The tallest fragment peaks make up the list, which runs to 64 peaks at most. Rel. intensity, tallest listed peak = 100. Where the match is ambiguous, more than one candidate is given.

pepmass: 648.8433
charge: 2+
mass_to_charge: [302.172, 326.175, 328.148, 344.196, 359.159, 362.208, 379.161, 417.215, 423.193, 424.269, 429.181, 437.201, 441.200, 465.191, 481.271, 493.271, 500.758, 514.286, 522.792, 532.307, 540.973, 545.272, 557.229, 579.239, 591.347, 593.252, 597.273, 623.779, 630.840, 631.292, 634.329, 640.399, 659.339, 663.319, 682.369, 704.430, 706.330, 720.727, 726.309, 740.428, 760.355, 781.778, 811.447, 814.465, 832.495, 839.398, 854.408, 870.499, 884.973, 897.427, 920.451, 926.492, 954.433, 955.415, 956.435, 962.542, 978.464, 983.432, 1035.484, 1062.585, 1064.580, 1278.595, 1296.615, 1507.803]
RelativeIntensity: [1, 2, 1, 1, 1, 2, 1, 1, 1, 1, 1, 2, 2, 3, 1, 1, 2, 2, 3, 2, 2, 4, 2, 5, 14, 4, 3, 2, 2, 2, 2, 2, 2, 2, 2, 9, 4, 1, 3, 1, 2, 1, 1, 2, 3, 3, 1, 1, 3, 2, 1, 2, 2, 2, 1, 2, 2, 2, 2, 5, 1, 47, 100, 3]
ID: FSTEQLPKFK(+72.02)
Confidence: favoured, 75%
Competing matches: FSTEQLPK(+72.02)FK [outside chance, 15%]
Same sequence; the site is what is uncertain.
Source protein: Transcription factor A, mitochondrial (Tfam, P40630); Location: 59-68
Ions assigned, assuming the first: 437.201 is a4, 465.191 is b4, 481.271 is y7²⁺, 522.792 is y8-H2O²⁺, 591.347 is y4, 593.252 is b5, 704.430 is y5, 706.330 is b6, 832.495 is y6, 1062.585 is y8

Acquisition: Organism: Mus musculus. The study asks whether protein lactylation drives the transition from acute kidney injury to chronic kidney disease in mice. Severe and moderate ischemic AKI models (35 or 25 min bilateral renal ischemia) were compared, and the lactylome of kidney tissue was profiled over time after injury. Protease: trypsin. The data come from timsTOF Pro. Fragment peaks have been charge-reduced to 1+ wherever their charge could be determined.